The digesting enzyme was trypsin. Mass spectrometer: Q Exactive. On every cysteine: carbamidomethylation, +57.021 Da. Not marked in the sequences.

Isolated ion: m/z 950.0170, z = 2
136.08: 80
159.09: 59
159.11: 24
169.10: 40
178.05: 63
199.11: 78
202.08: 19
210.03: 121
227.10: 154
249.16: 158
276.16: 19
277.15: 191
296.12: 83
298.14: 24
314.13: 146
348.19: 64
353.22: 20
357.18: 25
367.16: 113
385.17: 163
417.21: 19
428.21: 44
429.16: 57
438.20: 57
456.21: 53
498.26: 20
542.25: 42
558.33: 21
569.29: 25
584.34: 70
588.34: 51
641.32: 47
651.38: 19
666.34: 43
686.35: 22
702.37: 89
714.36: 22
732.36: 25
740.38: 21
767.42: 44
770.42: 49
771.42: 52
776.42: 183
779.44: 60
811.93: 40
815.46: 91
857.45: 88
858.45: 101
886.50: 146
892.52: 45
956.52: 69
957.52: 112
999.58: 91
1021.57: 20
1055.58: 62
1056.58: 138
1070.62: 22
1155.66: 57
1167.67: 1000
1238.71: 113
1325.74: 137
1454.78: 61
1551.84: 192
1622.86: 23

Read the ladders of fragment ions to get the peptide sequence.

For the precursor at m/z 950.0170 in charge state 2+, the neutral mass is 1898.019 Da.

y-ion ladder, read starting at the C-terminus, from H2O plus a proton (19.018):
y2 276.16: +257.14 = a gap (could be E + K, or R + T, in either order)
y? 588.34: +312.18 = a gap (residues unknown)
y? 702.37: +114.03 = N
y? 815.46: +113.09 = L/I
y? 886.50: +71.04 = A
y? 999.58: +113.08 = L/I
y? 1070.62: +71.04 = A
y? 1167.67: +97.05 = P
y? 1238.71: +71.04 = A
y? 1325.74: +87.03 = S
y? 1454.78: +129.04 = E
y? 1551.84: +97.06 = P
y? 1622.86: +71.02 = A
Spacing between the final y ion and MH+: 276.17 = a gap (could be L/I + Y, in either order)

b ions, from the N-terminus, starting at a proton (1.007):
b2 277.15: +276.14 = a gap (could be L/I + Y, in either order)
b3 348.19: +71.04 = A
b? 732.36: +384.17 = a gap (residues unknown)

Combined: {276.14}APESAPALALN{312.18}{257.14}. These steps give only the mass of each gap. Any L could be I.

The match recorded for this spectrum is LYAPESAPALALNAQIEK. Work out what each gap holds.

276.14: LY, 276.147 by calculation
312.18: AQI, 312.180 by calculation
257.14: EK, 257.138 by calculation
The whole peptide comes to 1898.015 Da, against 1898.019 measured.

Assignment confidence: very high
What each peak is:
- 136.08: immonium Y
- 169.10: int. AP
- 199.11: int. PE-CO
- 227.10: int. PE
- 249.16: a2
- 276.16: y2
- 277.15: b2
- 296.12: int. PES-H2O
- 298.14: int. APE
- 314.13: int. PES
- 348.19: b3
- 353.22: int. APAL
- 385.17: int. APES
- 584.34: y11²⁺
- 588.34: y5
- 702.37: y6
- 732.36: b7
- 767.42: y15-H2O²⁺
- 776.42: y15²⁺
- 811.93: y16²⁺
- 815.46: y7
- 886.50: y8
- 999.58: y9
- 1070.62: y10
- 1167.67: y11
- 1238.71: y12
- 1325.74: y13
- 1454.78: y14
- 1551.84: y15
- 1622.86: y16